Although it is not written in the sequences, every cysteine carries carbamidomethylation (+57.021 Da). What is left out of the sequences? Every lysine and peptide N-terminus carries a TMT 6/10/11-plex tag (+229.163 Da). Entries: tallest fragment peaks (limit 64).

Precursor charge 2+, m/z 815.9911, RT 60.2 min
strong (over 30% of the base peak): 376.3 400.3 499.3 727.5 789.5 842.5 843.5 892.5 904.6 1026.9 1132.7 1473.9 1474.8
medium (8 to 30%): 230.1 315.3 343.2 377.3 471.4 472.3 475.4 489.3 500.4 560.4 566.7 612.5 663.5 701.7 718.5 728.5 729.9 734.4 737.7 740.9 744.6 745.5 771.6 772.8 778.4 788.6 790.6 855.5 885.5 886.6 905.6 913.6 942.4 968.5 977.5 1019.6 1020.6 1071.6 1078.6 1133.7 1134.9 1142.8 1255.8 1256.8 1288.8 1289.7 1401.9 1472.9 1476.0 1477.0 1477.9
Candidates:
  LGVLDDAGTALK (high)
Modifications: only the fixed ones; Calculated monoisotopic mass: 1629.9707 Da; Intensity explained: 67%; Bond coverage: 10 of 11; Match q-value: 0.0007; Measured neutral mass: 1629.968 Da; Order not shown by the fragments: G8-T9
Interpreted peaks: {"a1": 315.3, "b1": 343.2, "y1": 376.3, "y1 iso1": 377.3, "b2": 400.3, "a3 or y2-H2O": 471.4, "y2": 489.3, "b3": 499.3, "b3 iso1": 500.4, "y3": 560.4, "b4": 612.5, "y5": 718.5, "b5": 727.5, "b5 iso1": 728.5, "y6-H2O": 771.6, "y6": 789.5, "y6 iso1": 790.6, "b6": 842.5, "b6 iso1": 843.5, "y7-H2O": 886.6, "y7": 904.6, "y7 iso1": 905.6, "b7": 913.6, "y8": 1019.6, "y8 iso1": 1020.6, "b9": 1071.6, "y9": 1132.7, "y9 iso1": 1133.7, "b10": 1142.8, "b11": 1255.8, "b11 iso1": 1256.8, "y11": 1288.8, "y11 iso1": 1289.7}

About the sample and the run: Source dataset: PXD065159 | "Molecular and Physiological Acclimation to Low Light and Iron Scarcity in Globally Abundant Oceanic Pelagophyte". The sample comes from Pelagomonas calceolata. The digestion used trypsin. Recorded with CID fragmentation (instrument: LTQ Orbitrap Velos). The fragment scans are low resolution (about ±0.5 m/z).